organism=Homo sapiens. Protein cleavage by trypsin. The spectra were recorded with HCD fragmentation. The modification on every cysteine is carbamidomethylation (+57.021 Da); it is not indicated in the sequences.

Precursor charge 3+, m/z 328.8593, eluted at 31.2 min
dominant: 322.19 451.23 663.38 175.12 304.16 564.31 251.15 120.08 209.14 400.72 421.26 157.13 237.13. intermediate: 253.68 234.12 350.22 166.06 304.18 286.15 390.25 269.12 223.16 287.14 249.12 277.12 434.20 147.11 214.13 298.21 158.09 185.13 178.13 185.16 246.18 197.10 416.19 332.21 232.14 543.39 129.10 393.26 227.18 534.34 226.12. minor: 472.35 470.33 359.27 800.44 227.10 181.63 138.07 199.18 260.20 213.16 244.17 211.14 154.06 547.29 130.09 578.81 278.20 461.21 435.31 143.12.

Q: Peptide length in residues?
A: 8 residues.

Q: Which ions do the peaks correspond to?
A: 175.12 y(1) +R | 304.16 y(2) +E | 451.23 y(3) +F | 226.12 y(3)++ | 564.31 y(4) +L | 663.38 y(5) +V | 800.44 y(6) +H | 400.72 y(6)++ | 185.13 b(2) +AL | 322.19 b(3) +H | 421.26 b(4) +V | 534.34 b(5) +L | 158.09 y(1)-NH3 | 286.15 y(2)-H2O | 287.14 y(2)-NH3 | 434.20 y(3)-NH3 | 547.29 y(4)-NH3 | 304.18 b(3)-H2O | 157.13 a(2) | 393.26 a(4) | 185.16 VL-CO internal | 209.14 HV-CO internal | 213.16 VL internal | 223.16 LH-CO internal | 237.13 HV internal | 249.12 FE-CO internal | 251.15 LH internal | 277.12 FE internal | 350.22 LHV internal | 120.08 Imm-F

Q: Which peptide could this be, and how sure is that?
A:
1) ALHVLFER [near certain]